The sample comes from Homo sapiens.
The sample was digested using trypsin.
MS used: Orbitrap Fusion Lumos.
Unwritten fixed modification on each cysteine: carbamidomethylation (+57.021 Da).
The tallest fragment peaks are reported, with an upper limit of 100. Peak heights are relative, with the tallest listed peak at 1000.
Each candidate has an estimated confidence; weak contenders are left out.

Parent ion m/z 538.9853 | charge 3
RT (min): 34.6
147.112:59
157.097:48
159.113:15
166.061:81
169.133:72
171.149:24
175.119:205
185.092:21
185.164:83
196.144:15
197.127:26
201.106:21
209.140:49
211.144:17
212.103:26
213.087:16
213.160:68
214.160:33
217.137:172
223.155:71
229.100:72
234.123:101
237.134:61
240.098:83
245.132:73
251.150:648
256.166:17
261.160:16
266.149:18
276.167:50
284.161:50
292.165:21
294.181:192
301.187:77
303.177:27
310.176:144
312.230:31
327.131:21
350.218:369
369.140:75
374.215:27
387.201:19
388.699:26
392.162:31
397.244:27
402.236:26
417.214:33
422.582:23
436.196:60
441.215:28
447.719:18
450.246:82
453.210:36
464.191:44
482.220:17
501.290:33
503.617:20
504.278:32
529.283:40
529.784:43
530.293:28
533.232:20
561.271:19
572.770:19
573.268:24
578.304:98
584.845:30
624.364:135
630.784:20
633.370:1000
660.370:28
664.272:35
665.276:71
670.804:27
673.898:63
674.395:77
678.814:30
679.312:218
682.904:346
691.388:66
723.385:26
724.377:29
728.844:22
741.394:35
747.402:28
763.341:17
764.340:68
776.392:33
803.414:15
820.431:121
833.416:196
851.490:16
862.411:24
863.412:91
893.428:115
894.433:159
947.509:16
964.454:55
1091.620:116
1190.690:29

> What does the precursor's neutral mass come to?
A neutral mass of 1613.934 Da follows from (m/z − 1.00728) × 3.

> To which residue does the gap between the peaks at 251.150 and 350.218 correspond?
The match is valine (V): gap 99.068, residue mass 99.068.

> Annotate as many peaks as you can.
m/z 175.119: y(1) +R
m/z 387.201: y(3) +PD
m/z 741.394: y(6) +PTR
m/z 584.845: y(10)(2+)
m/z 422.582: y(11)(3+) +P
m/z 682.904: y(12)(2+) +V
m/z 501.290: y(13)(3+) +H
m/z 251.150: b(2) +LH
m/z 350.218: b(3) +V
m/z 633.370: b(6) +PSV
m/z 723.385: y(6)-H2O
m/z 724.377: y(6)-NH3
m/z 851.490: y(7)-H2O
m/z 624.364: y(11)-H2O(2+)
m/z 673.898: y(12)-H2O(2+)
m/z 674.395: y(12)-NH3(2+)
m/z 223.155: a(2)
m/z 157.097: int PS-CO
m/z 169.133: int VP-CO
m/z 185.092: int PS
m/z 185.164: int VI-CO
m/z 197.127: int VP
m/z 209.140: int HV-CO
m/z 213.087: int PD
m/z 213.160: int VI
m/z 237.134: int HV
m/z 266.149: int VPS-H2O
m/z 284.161: int VPS
m/z 397.244: int PSVI

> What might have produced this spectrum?
LHVPSVIKPTRPDR
Probability correct: 0.99
Runners-up: none close